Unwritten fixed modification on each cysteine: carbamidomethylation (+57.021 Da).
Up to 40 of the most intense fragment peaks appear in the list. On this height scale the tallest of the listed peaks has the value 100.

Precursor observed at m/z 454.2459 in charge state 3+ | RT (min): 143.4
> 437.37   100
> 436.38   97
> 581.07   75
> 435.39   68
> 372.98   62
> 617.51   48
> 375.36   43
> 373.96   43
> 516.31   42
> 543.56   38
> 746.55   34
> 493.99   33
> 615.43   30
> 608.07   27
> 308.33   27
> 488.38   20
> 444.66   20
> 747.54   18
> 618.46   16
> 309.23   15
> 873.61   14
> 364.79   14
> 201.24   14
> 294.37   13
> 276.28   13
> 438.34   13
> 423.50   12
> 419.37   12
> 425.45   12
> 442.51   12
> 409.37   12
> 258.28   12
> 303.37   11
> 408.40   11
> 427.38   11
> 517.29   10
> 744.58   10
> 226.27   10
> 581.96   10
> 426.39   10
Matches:
* SLLSDVEELVEK, 99%
Mass error: +1.9 ppm | Share of listed intensity explained: 64% | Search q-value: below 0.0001
Interpreted peaks:
276.28 y2
375.36 y3
488.38 y4
617.51 y5
746.55 y6
423.50 y7++
581.07 y10++
201.24 b2
516.31 b5
615.43 b6
308.33 b6++
744.58 b7
372.98 b7++
873.61 b8
437.37 b8++
493.99 b9++
543.56 b10++
608.07 b11++
258.28 y2-H2O
517.29 b5 isotope
618.46 y5 isotope
747.54 y6 isotope

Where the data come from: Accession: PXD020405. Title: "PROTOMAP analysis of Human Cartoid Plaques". The biological source of the sample is Homo sapiens. The digest was prepared with trypsin. The peptide ions were fragmented by CID. MS2 resolution: low (0.5 m/z tolerance).